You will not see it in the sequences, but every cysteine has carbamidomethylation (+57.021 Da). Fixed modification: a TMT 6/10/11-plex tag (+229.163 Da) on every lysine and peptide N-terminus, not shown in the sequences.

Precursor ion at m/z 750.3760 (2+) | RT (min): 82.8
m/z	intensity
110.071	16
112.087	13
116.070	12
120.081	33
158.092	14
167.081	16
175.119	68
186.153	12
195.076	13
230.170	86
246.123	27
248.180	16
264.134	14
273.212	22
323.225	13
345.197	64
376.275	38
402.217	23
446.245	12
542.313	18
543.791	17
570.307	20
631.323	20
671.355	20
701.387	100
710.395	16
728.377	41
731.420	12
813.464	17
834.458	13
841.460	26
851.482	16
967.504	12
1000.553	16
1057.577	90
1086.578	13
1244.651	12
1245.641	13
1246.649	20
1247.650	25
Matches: {"DGPATGLGS[+79.9663]FLR": "secure"}
Modifications: phosphorylation on S9 | Theoretical neutral mass: 1498.7384 Da | Mass error: -0.6 ppm | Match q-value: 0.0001 | From protein: DNA polymerase epsilon catalytic subunit A (POLE, Q07864) | Species: Homo sapiens | Precursor neutral mass: 1498.737 Da | Residues whose order the peaks leave open: P3-A4, G8-L11
Annotation: prec-H3PO4++ at 701.387, y11-H3PO4 at 1057.577, cleaved tag at 230.170, y1 at 175.119, b1 at 345.197, b6 at 728.377, imm F at 120.081, b7 at 841.460, b2 at 402.217, b4 at 570.307, b5 at 671.355, a4 at 542.313, a7 at 813.464, y10-H3PO4 at 1000.553, y1-NH3 at 158.092, imm R-NH3 at 112.087, y7-H3PO4 at 731.420, b9-H3PO4 at 967.504

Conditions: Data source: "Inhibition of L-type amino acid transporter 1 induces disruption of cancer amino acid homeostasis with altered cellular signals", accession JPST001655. organism=Homo sapiens. Sample conditions: material: biliary tract cancer cells; strain: KKU-100; time: 15 min; extract: Fe(III)-IMAC phosphopeptide enrichment. Digestion was done with trypsin. Instrument: Q Exactive.